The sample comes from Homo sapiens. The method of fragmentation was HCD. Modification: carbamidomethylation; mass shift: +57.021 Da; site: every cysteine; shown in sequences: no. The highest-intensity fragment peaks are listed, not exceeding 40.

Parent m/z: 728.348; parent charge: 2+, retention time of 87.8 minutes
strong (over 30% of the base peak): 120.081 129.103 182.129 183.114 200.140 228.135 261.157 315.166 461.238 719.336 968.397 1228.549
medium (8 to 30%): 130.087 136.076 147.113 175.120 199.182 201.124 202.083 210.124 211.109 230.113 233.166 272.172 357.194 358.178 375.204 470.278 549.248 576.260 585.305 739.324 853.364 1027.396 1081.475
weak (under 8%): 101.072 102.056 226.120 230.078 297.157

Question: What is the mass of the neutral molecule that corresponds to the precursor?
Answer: From (m/z − 1.00728) × 2 we get 1454.681 Da.

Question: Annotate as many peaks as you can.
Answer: 147.113: y1, 261.157: y2, 461.238: y4, 576.260: y5, 739.324: y6, 853.364: y7, 968.397: y8, 1081.475: y9, 1228.549: y10, 228.135: b2, 375.204: b3, 129.103: y1-H2O, 130.087: y1-NH3, 210.124: b2-H2O, 211.109: b2-NH3, 357.194: b3-H2O, 358.178: b3-NH3, 470.278: b4-H2O, 585.305: b5-H2O, 101.072: a1, 200.140: a2, 719.336: parent-H2O++, 202.083: int(N(deam)N-CO), 230.078: int(N(deam)N), 102.056: immonium E, 120.081: immonium F, 136.076: immonium Y

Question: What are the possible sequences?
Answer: {"QVFLN(deam)NYDAENK": 0.90, "QVFLNN(deam)YDAENK": 0.05}
The doubt is over which residue is modified.

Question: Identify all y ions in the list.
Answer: y1, y2, y4, y5, y6, y7, y8, y9 and y10.

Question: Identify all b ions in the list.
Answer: b2 and b3.

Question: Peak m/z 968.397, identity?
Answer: Peak m/z 968.397 -> y8: the last 8 residues (NNYDAENK), charge 1+.

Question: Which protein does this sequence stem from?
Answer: Myeloblastin (PRTN3, P24158), residues 104 to 115.